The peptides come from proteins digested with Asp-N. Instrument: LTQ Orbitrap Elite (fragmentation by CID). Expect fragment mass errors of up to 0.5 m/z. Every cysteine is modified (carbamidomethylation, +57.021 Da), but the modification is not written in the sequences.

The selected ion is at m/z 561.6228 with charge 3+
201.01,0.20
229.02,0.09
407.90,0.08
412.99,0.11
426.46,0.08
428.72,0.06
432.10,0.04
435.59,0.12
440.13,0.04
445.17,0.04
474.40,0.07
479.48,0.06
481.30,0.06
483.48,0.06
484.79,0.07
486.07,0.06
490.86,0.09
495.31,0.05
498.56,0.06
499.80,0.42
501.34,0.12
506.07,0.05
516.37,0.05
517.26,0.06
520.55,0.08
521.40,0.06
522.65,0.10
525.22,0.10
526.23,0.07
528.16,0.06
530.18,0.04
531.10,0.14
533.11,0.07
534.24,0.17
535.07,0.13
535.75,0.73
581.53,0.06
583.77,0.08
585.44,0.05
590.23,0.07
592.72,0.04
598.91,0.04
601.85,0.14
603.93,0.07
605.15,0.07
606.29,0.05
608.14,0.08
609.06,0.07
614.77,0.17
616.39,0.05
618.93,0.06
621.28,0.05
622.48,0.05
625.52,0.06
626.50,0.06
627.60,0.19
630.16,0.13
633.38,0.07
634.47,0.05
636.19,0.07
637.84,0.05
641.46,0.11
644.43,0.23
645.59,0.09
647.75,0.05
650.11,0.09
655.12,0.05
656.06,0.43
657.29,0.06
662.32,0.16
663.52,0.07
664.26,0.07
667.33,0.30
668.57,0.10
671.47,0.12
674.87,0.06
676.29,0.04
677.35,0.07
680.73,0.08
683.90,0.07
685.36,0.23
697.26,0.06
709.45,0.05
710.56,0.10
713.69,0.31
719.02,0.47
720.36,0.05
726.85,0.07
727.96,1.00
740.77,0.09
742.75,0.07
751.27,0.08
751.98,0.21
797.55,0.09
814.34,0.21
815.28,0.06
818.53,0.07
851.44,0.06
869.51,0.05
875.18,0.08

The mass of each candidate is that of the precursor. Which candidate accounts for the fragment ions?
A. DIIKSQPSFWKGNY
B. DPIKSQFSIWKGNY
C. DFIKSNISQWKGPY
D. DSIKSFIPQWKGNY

Choice A, DIIKSQPSFWKGNY. The counts of b and y ions that match are 13 for A, 4 for B, 6 for C and 8 for D.

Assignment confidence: near certain, 99%
Fragment ions:
- a2, 201.01
- b2, 229.02
- y6++, 407.90
- b8-H2O++, 426.46
- b8++, 435.59
- y4, 481.30
- y8++, 499.80
- b10++, 601.85
- y5, 667.33
- y11++, 671.47
- b6, 685.36
- y12-H2O++, 719.02
- y12++, 727.96
- y6, 814.34
- y6 13C, 815.28
- b8, 869.51